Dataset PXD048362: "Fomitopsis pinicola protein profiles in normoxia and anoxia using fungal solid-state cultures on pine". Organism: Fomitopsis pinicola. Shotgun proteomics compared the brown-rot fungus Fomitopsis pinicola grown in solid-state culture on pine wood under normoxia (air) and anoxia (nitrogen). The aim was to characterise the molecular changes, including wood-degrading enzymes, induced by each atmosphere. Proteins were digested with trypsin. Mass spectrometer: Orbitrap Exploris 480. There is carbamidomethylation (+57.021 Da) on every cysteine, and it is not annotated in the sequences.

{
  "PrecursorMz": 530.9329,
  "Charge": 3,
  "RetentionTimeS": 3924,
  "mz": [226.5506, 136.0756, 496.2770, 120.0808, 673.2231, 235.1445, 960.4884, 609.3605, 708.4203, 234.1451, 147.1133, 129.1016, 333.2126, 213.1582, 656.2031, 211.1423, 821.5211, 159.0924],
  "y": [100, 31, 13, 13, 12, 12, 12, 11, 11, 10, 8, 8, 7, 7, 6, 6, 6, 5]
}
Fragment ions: y1-H2O (129.10) | imm Y (136.08) | y1 (147.11) | PL internal (211.14) | LV internal (213.16) | y2 (234.15) | y3 (333.21) | y4 (496.28) | y5 (609.36) | b6-NH3 (656.20) | b6 (673.22) | y6 (708.42) | y7 (821.52)
Call: ECDPNGPLVLYVSK - 0.99
Modifications: only the fixed ones; Formula: C70H111N17O23S; Calculated mass: 1589.7759 Da; Matched intensity: 49%; Bonds covered: 8 of 13; Measured neutral mass: 1589.777 Da